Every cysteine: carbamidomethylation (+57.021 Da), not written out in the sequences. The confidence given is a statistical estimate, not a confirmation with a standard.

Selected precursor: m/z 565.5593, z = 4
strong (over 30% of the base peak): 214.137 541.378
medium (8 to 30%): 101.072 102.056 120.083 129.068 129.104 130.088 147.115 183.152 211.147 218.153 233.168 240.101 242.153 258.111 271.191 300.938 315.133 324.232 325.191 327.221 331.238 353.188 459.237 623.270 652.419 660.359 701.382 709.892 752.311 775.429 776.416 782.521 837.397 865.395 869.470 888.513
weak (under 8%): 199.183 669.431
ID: EQIIDEIVADQAQLQPILAK, carrying an aluminium ion in place of three protons (+23.958 Da) at an undetermined site (confidence 0.90)
Identified fragments:
ion	m/z
imm Q	101.07
a1	102.06
y1-H2O	129.10
y1-NH3	130.09
y1	147.12
PI-CO internal	183.15
PI internal	211.15
y2	218.15
b2-H2O	240.10
QI internal	242.15
b2	258.11
y5++	271.19
ADQ internal	315.13
PIL internal	324.23
y3	331.24
b3-H2O	353.19
y5	541.38
b5	623.27
y6-NH3	652.42
y6	669.43
b6	752.31
y7	782.52
a7	837.40
b7	865.40

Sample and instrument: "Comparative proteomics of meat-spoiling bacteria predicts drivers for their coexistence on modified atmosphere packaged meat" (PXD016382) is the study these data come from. Sample conditions: material: bacterial cells; medium: meat simulation medium; time: exponential growth phase. Protein cleavage by trypsin. Mass spectrometer Q Exactive HF-X, fragmentation HCD.